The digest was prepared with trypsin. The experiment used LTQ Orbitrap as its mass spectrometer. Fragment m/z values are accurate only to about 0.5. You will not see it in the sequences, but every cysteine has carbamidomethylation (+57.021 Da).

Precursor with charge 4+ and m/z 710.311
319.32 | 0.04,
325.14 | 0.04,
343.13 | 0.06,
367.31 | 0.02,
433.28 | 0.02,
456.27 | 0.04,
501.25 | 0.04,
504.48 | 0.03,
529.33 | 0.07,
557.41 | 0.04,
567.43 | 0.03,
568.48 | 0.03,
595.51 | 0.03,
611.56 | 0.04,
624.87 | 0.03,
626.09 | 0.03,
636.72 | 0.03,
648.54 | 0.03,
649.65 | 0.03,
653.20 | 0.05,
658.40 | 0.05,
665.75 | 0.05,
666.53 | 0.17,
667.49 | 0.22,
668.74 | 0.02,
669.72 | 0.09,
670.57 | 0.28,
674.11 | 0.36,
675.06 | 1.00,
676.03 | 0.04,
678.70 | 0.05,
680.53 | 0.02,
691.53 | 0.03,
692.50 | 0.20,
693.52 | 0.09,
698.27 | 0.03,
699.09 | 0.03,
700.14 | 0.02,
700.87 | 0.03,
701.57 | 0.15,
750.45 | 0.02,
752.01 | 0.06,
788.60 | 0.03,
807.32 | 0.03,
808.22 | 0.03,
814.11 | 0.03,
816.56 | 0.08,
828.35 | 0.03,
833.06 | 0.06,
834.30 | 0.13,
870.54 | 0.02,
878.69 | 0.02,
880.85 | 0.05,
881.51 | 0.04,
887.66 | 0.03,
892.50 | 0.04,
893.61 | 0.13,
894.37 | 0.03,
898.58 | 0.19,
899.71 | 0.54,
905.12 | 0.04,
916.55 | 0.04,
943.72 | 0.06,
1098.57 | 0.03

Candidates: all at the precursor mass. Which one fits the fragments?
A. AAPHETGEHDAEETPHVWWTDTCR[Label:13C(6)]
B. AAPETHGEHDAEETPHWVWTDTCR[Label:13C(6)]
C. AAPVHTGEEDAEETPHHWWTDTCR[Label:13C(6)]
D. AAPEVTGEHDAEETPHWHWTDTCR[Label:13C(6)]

C
Tally of matched b and y ions: 7 for A, 7 for B, 21 for C and 18 for D.

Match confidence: very high
Peak annotations:
  899.71 y22 3+
  701.57 y10 2+
  834.30 y20 3+
  893.61 y22-H2O 3+
  658.40 y5
  892.50 b9
  916.55 y14 2+